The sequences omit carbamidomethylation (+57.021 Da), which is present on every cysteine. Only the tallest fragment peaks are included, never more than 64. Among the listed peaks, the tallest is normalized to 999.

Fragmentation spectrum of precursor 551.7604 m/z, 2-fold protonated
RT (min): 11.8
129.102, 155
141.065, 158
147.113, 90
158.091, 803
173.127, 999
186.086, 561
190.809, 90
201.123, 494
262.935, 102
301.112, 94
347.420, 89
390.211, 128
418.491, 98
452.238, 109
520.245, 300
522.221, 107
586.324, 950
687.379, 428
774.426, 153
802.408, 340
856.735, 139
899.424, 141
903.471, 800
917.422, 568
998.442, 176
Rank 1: NADDTPVTNR, 99%
Modified residues: none
Elemental formula: C43H71N15O19
Error: +1.1 ppm
From protein: Eukaryotic translation initiation factor 4E-4 (ife-4, Q22888)
Peak assignments: internal-VT-CO at 173.127, y(5) at 586.324, a(2) at 158.091, y(8) at 917.422, b(2) at 186.086, internal-VT at 201.123, y(6) at 687.379, y(7) at 802.408, y(8)-H2O at 899.424, y(3) at 390.211, b(3) at 301.112

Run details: Taxonomy: Caenorhabditis elegans. Digestion protease: trypsin. Fragmentation was carried out by HCD, with Orbitrap Exploris 480 as the instrument.